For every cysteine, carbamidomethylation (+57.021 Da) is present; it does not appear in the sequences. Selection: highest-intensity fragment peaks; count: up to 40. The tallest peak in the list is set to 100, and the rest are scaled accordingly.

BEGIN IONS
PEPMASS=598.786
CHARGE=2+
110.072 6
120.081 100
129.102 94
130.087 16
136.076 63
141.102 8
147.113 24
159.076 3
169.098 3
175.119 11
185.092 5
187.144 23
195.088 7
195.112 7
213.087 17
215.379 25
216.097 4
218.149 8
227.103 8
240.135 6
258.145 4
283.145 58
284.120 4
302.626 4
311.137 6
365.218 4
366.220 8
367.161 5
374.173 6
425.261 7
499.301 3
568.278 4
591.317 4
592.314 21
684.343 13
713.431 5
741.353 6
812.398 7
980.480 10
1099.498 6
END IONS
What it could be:
1. PDATQGSDHLR 90%
Mods: none
Formula: C48H77N17O19
Matched intensity: 13%
Backbone bonds with an ion: 7 of 10
Species: Brachypodium distachyon
Measured neutral mass: 1195.557 Da
Residues the ladder does not order: G6-D8, H9-L10
Annotated peaks: 110.072 is Imm-H; 175.119 is y1; 185.092 is a2; 213.087 is b2; 284.120 is b3; 367.161 is b4-H2O; 425.261 is y3; 684.343 is y6; 812.398 is y7; 1099.498 is y10

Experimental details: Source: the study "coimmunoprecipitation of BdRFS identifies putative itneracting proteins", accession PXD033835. The material is from Brachypodium distachyon. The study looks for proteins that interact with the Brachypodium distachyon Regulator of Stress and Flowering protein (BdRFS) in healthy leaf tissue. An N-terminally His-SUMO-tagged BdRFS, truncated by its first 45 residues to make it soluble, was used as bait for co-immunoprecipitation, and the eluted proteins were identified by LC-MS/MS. The sample: material: leaf; health: healthy; extract: co-immunoprecipitation eluate, in-gel trypsin digest. enzyme=trypsin. The peptides were measured on Q Exactive HF. Fragments with a clear isotope pattern were recalculated as singly charged ions.